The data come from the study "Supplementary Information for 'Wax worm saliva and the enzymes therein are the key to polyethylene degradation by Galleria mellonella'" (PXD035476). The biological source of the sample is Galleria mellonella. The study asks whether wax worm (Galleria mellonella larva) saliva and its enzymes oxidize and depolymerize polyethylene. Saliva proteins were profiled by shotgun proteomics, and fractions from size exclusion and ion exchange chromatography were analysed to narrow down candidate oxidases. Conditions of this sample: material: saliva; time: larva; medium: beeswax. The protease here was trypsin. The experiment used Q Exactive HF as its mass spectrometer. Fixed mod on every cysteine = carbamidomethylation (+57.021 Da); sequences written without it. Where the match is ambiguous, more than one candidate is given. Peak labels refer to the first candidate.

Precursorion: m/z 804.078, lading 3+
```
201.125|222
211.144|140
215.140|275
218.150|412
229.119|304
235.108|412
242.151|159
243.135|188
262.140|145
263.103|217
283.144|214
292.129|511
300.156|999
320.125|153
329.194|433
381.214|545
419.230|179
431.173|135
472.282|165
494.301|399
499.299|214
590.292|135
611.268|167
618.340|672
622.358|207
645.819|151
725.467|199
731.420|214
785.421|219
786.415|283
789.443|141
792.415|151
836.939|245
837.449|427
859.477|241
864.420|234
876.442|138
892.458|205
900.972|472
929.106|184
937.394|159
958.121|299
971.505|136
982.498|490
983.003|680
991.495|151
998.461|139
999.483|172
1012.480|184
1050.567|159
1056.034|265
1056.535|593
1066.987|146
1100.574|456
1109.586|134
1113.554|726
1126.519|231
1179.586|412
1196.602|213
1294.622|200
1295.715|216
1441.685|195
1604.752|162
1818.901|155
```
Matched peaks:
mz,ion
218.15,y2 +AK
381.21,y3 +Y
494.30,y4 +L
622.36,y5 +Q
785.42,y6 +Y
1100.57,y9 +PAF
786.42,y13 2+
836.94,y14 2+ +T
900.97,y15 2+ +Q
982.50,y16 2+ +Y
1056.03,y17 2+ +F
1113.55,y18 2+ +D
300.16,b3 +ALD
201.13,y2-NH3
892.46,y15-NH3 2+
983.00,y16 2+ isotope
1056.54,y17 2+ isotope
Top candidate: ALDFYQTSLRDPAFYQLYAK, 99%
PTMs: none | Calculated monoisotopic mass: 2409.2005 Da | Intensity explained: 42% | Bonds covered: 12 of 19 | Observed mass: 2409.212 Da | Termini: one end was not made by the enzyme | Residues the ladder does not order: A1-L2, S8-D11, P12-F14, A19-K20